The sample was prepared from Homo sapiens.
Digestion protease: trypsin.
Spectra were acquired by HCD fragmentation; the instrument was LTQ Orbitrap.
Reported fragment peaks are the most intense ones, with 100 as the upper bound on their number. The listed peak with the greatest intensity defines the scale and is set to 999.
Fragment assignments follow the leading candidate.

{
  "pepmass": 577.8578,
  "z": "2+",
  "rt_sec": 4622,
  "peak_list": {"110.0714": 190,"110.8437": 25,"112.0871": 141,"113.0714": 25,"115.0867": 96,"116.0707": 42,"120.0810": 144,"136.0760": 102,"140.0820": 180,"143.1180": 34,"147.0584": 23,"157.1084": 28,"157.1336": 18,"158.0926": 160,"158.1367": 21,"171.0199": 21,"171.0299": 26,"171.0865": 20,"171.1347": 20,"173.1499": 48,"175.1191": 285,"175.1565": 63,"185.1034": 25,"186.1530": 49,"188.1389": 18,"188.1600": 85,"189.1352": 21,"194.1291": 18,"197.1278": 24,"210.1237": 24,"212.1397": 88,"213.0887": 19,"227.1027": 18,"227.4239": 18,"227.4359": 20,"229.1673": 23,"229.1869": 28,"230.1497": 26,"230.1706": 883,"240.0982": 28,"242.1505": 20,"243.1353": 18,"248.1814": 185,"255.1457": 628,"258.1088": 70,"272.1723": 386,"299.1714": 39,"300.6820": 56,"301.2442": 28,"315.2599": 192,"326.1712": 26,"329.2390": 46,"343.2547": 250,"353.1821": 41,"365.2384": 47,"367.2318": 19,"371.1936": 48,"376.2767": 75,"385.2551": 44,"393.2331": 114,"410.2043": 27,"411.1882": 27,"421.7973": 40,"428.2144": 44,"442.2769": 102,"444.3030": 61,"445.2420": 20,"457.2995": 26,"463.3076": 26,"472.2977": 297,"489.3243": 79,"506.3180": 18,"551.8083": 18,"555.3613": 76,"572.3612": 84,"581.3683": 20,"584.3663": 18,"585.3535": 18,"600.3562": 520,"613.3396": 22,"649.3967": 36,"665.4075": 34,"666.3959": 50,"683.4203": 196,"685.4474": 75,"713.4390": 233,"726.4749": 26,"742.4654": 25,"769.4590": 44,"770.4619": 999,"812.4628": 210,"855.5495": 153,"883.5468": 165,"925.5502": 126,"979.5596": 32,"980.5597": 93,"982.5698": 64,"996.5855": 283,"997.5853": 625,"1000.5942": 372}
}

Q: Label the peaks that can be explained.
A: 175.1191 y1 +R | 272.1723 y2 +P | 385.2551 y3 +I | 442.2769 y4 +G | 555.3613 y5 +L | 683.4203 y6 +Q | 812.4628 y7 +E | 343.2547 b1 +[TMT6plex]-L | 472.2977 b2 +E | 600.3562 b3 +Q | 713.4390 b4 +L | 770.4619 b5 +G | 883.5468 b6 +I | 157.1084 y1-H2O | 158.0926 y1-NH3 | 255.1457 y2-NH3 | 666.3959 y6-NH3 | 315.2599 a1 | 444.3030 a2 | 572.3612 a3 | 685.4474 a4 | 742.4654 a5 | 855.5495 a6 | 240.0982 internal EQ-H2O | 242.1505 internal QL | 258.1088 internal EQ | 299.1714 internal QLG | 353.1821 internal EQL-H2O | 371.1936 internal EQL | 428.2144 internal EQLG | 112.0871 Imm-R-NH3 | 230.1706 intact tag

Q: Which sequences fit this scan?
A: [TMT6plex]-LEQLGIPR
Match probability: 0.99
Alternative assignments: none in contention

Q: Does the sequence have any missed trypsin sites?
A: The peptide contains none.

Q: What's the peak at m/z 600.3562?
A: m/z 600.3562 represents b3, namely the first 3 residues (LEQ), charge 1+.

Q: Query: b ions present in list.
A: b1, b2, b3, b4, b5 and b6.

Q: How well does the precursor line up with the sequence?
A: The error is -1.0 ppm, given a calculated m/z of 577.8584.